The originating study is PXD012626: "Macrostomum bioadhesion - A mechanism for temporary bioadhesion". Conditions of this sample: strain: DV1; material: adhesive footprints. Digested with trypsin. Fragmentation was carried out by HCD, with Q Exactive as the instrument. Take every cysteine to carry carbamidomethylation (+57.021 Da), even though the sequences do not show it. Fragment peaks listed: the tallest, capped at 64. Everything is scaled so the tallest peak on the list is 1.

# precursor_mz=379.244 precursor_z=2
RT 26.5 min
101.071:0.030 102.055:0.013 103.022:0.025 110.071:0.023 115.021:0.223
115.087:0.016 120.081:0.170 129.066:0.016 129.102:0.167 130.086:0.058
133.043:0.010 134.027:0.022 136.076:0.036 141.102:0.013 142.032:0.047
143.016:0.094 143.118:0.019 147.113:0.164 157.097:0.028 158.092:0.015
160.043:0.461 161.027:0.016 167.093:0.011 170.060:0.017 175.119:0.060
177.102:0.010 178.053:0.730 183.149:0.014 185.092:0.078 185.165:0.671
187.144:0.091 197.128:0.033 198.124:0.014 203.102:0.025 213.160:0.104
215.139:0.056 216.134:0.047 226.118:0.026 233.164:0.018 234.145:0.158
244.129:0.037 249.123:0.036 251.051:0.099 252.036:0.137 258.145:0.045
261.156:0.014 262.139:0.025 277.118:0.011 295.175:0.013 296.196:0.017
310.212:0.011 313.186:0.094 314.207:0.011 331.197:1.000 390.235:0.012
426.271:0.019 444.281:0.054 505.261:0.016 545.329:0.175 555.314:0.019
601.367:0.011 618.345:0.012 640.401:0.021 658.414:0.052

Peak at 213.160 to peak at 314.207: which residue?
The step is 101.047; threonine (T) has residue mass 101.048 and matches it.

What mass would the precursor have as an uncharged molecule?
756.473 Da, from (m/z − 1.00728) × 2.

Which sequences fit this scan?
VITLPSK
Match confidence: almost certain, 99%
Competing matches: -

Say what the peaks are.
147.11 [y1 +K] | 234.15 [y2 +S] | 331.20 [y3 +P] | 444.28 [y4 +L] | 545.33 [y5 +T] | 658.41 [y6 +I] | 213.16 [b2 +VI] | 314.21 [b3 +T] | 129.10 [y1-H2O] | 130.09 [y1-NH3] | 216.13 [y2-H2O] | 313.19 [y3-H2O] | 426.27 [y4-H2O] | 640.40 [y6-H2O] | 296.20 [b3-H2O] | 185.17 [a2] | 157.10 [internal PS-CO] | 185.09 [internal PS] | 187.14 [internal IT-CO] | 197.13 [internal IT-H2O] | 215.14 [internal IT]

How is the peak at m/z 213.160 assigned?
Peak at m/z 213.160, assigned b2: the first 2 residues (VI), charge 1+.